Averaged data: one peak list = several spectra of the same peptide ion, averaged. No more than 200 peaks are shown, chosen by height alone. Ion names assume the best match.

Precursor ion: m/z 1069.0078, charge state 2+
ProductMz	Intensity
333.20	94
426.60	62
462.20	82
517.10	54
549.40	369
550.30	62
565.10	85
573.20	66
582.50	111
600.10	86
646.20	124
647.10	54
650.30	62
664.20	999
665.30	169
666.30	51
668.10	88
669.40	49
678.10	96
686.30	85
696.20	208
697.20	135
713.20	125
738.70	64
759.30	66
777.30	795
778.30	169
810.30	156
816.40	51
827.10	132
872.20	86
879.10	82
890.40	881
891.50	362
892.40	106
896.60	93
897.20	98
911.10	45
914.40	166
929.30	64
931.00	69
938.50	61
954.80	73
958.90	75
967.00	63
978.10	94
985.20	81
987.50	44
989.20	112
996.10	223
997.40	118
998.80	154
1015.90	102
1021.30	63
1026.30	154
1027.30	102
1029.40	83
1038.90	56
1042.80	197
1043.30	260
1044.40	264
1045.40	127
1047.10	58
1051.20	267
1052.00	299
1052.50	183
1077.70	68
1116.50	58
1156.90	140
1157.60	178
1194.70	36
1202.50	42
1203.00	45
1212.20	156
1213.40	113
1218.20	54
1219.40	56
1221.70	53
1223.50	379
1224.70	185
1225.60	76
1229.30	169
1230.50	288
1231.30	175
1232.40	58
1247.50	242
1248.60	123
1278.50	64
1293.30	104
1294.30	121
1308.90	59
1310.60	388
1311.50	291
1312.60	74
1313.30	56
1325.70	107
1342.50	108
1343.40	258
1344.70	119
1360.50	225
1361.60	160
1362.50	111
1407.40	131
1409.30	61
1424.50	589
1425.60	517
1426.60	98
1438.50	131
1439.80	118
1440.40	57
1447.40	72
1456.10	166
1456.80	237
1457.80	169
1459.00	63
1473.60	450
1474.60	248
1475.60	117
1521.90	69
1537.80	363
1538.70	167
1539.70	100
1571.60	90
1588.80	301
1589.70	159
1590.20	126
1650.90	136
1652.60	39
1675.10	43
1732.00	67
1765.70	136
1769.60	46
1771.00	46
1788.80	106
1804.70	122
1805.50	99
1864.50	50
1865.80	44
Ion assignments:
* 333.20 = y3
* 462.20 = y4
* 549.40 = y5
* 664.20 = y6
* 777.30 = y7
* 890.40 = y8
* 1223.50 = y10
* 1310.60 = y11
* 1424.50 = y12
* 1537.80 = y13
* 1650.90 = y14
* 1765.70 = y15
* 600.10 = b6
* 713.20 = b7
* 827.10 = b8
* 914.40 = b9
* 1247.50 = b11
* 1360.50 = b12
* 1473.60 = b13
* 1588.80 = b14
* 1804.70 = b16
* 646.20 = y6-18
* 759.30 = y7-18
* 696.20 = b7-17
* 810.30 = b8-17
* 1043.30 = b10-18
* 1044.40 = b10-17
* 1230.50 = b11-17
* 1342.50 = b12-18
* 1571.60 = b14-17
* 550.30 = y5+i
* 665.30 = y6+i
* 778.30 = y7+i
* 891.50 = y8+i
* 1045.40 = b10-17+i
* 1224.70 = y10+i
* 1231.30 = b11-17+i
* 1248.60 = b11+i
* 1311.50 = y11+i
* 1361.60 = b12+i
* 1425.60 = y12+i
* 1474.60 = b13+i
* 1538.70 = y13+i
* 1589.70 = b14+i
* 1805.50 = b16+i
Interpretation: AANDDLLNSFWLLDSEKGE
Confidence: 99%
Formula: C94H141N23O34
Cleavages seen: 12 of 18
Organism: Escherichia coli
Residues whose order the peaks leave open: A1-D4, F10-W11, K17-E19

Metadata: The material is from Escherichia coli. For these spectra the fragmentation method was CID. Fragment masses are of low resolution, good to about 0.5 m/z.